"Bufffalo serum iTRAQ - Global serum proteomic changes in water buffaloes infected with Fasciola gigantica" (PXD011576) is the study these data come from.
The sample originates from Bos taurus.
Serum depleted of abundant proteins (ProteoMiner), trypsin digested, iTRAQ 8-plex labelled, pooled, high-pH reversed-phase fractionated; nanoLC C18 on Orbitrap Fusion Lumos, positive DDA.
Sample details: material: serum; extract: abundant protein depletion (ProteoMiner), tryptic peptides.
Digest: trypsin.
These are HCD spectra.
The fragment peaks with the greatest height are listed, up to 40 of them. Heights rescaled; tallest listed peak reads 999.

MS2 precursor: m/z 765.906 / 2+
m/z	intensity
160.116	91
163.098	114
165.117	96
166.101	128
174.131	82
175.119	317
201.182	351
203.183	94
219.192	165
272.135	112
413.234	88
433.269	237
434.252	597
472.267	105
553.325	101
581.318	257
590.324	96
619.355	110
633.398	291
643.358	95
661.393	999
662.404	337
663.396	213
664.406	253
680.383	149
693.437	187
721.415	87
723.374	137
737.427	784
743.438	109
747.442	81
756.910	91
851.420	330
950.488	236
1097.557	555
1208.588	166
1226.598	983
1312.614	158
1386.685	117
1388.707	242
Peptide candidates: {"[iTRAQ8plex]-Q[Deamidated]FVSSSTTVNR": "99%"}
PTMs: an iTRAQ 8-plex tag on the N-terminus and deamidation on Q1
Formula: C58[13C]7H107N18[15N]O23
Explained intensity: 28%
Bond coverage: 5 of 10
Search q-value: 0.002
Source protein: Fibrinogen alpha chain (FGA, P02672)
Residues: 550-560
Neutral mass: 1529.797 Da
Fragment ions:
160.116	91	n/a
163.098	114	n/a
165.117	96	n/a
166.101	128	n/a
174.131	82	n/a
175.119	317	y1
201.182	351	n/a
203.183	94	n/a
219.192	165	n/a
272.135	112	y2-NH3
413.234	88	n/a
433.269	237	n/a
434.252	597	b1
472.267	105	n/a
553.325	101	a2
581.318	257	b2
590.324	96	y5
619.355	110	n/a
633.398	291	n/a
643.358	95	n/a
661.393	999	n/a
662.404	337	n/a
663.396	213	n/a
664.406	253	n/a
680.383	149	b3
693.437	187	n/a
721.415	87	n/a
723.374	137	n/a
737.427	784	n/a
743.438	109	n/a
747.442	81	n/a
756.910	91	n/a
851.420	330	y8
950.488	236	y9
1097.557	555	y10
1208.588	166	n/a
1226.598	983	n/a
1312.614	158	n/a
1386.685	117	n/a
1388.707	242	n/a